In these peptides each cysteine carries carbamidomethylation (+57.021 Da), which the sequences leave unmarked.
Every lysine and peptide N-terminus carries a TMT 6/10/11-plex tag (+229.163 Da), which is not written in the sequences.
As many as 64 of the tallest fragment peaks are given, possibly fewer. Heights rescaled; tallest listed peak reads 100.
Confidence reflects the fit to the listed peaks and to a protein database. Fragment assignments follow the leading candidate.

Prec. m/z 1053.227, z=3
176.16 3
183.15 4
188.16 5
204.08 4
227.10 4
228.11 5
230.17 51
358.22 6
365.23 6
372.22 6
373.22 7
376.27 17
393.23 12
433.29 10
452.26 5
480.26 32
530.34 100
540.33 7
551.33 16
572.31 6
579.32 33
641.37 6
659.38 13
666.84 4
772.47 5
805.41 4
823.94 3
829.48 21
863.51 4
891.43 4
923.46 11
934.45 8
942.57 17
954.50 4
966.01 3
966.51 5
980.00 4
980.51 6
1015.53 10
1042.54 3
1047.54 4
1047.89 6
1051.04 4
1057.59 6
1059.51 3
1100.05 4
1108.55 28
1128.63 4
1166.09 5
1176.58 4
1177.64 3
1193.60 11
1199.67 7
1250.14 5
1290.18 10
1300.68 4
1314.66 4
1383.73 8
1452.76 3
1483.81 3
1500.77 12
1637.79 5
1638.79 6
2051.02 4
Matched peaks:
227.10: int PE
230.17: whole tag
365.23: a1
376.27: y1
393.23: b1
433.29: y2
452.26: a2
480.26: b2
530.34: y3
551.33: a3
579.32: b3
641.37: y4-H2O
659.38: y4
666.84: b9(2+)
772.47: y5
805.41: b5
829.48: y6
923.46: b15(2+)
934.45: b6
942.57: y7
980.00: b16(2+)
980.51: b16(2+) 13C
1015.53: b17(2+)
1042.54: b18-NH3(2+)
1047.54: b7
1051.04: b18(2+)
1057.59: y8
1100.05: b19-NH3(2+)
1108.55: b19(2+)
1128.63: y9
1176.58: b8
1193.60: b21(2+)
1199.67: y10
1250.14: b22(2+)
1290.18: y23(2+)
1314.66: b23(2+)
1483.81: y13
Peptide: YSVPEELERGSVVGNLAADLGLEPGK 99%
Molecular formula: C134[13C]8H231N33[15N]2O45
Calculated mass: 3156.7072 Da
Backbone bonds with an ion: 20 of 25
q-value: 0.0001
Source protein: Protocadherin gamma-A4 (Pcdhga4, Q91XY4)
Protein's organism: Mus musculus
Stretches of unproven order: P4-E5, G10-V13, G14-N15

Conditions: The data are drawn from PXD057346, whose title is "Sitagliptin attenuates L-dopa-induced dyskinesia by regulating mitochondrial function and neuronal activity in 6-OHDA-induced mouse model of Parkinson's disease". The sample was sourced from Mus musculus. Recorded for this sample: run type: fraction series; material: striatum; mixed conditions: vehicle + L-dopa and sitagliptin + L-dopa; fraction: fraction 01. For digestion, trypsin was used. Acquisition details: instrument Orbitrap Exploris 240, fragmentation HCD.